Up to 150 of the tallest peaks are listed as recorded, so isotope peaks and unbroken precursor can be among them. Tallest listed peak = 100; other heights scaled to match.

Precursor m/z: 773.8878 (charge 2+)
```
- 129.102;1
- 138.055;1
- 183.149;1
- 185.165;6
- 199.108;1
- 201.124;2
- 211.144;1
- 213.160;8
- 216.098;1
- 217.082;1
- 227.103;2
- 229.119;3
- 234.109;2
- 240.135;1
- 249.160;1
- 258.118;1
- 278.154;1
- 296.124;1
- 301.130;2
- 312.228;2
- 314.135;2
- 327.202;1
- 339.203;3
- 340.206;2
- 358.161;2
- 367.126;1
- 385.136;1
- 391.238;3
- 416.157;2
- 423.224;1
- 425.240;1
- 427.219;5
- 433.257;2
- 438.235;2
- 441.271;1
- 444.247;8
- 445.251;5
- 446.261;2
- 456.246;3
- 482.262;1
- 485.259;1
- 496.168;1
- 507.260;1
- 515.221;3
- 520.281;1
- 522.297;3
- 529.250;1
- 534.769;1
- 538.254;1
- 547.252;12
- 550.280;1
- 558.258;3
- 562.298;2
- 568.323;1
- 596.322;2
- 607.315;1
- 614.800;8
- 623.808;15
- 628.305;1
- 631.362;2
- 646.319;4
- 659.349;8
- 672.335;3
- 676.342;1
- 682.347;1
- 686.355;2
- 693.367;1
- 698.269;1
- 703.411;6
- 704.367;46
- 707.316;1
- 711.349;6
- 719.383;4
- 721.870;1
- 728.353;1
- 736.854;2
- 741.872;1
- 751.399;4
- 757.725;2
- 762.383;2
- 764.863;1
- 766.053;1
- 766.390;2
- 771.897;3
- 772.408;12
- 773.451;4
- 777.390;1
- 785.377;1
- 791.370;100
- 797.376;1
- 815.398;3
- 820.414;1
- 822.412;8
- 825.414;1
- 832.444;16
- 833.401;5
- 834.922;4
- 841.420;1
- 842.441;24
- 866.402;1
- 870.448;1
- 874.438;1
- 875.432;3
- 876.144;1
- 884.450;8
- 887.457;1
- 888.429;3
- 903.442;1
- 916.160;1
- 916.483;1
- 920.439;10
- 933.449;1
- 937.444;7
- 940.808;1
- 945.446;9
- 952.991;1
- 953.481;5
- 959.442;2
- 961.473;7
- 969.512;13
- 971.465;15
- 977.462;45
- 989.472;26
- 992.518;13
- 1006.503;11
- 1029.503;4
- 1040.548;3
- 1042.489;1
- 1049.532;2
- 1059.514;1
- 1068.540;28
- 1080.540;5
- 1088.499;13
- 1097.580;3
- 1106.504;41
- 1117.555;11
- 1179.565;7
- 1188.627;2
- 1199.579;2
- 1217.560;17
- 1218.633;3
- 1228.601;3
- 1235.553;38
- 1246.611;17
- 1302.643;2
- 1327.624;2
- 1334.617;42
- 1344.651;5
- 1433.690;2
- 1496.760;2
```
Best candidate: IVVEEGSEPSELMK (confidence 0.99)
PTMs: none
Chemical formula: C66H111N15O25S
Calculated monoisotopic mass: 1545.7596 Da
Error: +0.9 ppm
Matched intensity: 32%
Bond coverage: 12 of 13
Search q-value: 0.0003
From protein: Scinderin (Scin, Q60604)
Protein's organism: Mus musculus
Neutral mass: 1545.761 Da
Cleavage: one end was not made by the enzyme
Residues the ladder does not order: M13-K14
Ion assignments:
278.154,y2
391.238,y3
520.281,y4
607.315,y5
704.367,y6
833.401,y7
920.439,y8
977.462,y9
1106.504,y10
1235.553,y11
1334.617,y12
1433.690,y13
213.160,b2
312.228,b3
441.271,b4
129.102,y1-H2O
686.355,y6-H2O
815.398,y7-H2O
1088.499,y10-H2O
185.165,a2
296.124,int. SEP-H2O
314.135,int. SEP
358.161,int. VEE
427.219,int. PSEL
558.258,int. PSELM

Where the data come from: Biological source: Mus musculus. Recorded for this sample: strain: CBB6F1; material: mandible (dentary); genotype: wild type; treatment: post-mortem at 21 °C; time: 24 h post-mortem. Proteins were subjected to digestion with trypsin. Instrument for these spectra: Q Exactive.